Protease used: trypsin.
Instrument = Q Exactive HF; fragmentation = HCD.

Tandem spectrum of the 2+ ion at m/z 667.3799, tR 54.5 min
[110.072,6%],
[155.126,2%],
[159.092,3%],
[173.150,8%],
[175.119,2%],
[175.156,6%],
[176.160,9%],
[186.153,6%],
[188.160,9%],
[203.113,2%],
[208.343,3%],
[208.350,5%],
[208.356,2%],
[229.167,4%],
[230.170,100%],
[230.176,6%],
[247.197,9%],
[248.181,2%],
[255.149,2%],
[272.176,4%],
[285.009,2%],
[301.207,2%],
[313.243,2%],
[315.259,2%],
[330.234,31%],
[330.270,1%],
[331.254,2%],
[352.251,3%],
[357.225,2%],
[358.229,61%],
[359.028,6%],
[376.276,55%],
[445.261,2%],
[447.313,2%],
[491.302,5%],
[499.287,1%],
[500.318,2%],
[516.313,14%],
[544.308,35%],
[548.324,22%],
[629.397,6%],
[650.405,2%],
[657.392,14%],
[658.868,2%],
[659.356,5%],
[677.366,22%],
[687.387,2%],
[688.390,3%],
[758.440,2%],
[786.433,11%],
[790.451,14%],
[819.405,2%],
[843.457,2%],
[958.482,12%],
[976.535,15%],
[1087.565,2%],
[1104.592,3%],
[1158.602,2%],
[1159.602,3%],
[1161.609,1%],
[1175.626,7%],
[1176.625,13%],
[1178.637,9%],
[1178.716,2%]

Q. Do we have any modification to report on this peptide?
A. Reportable modification: yes; a TMT 6/10/11-plex tag on the N-terminus and a TMT 6/10/11-plex tag on K7.

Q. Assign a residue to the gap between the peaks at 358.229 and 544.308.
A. A difference of 186.079 is observed; it matches tryptophan (W), residue mass 186.079.

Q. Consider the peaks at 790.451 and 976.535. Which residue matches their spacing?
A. Subtraction gives 186.084, which matches the residue mass of tryptophan (W) (186.079).

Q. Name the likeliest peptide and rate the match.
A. (tmt)-QWIEGDK(tmt)
Probability correct: 0.99

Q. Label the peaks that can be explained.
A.
| m/z | ion |
|---|---|
| 159.092 | imm. W |
| 230.170 | whole tag |
| 330.234 | a1 |
| 358.229 | b1 |
| 376.276 | y1 |
| 491.302 | y2 |
| 516.313 | a2 |
| 544.308 | b2 |
| 548.324 | y3 |
| 629.397 | a3 |
| 657.392 | b3 |
| 658.868 | precursor-NH3++ |
| 659.356 | y4-H2O |
| 677.366 | y4 |
| 758.440 | a4 |
| 786.433 | b4 |
| 790.451 | y5 |
| 843.457 | b5 |
| 958.482 | b6 |
| 976.535 | y6 |

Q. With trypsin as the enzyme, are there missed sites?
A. Zero missed sites.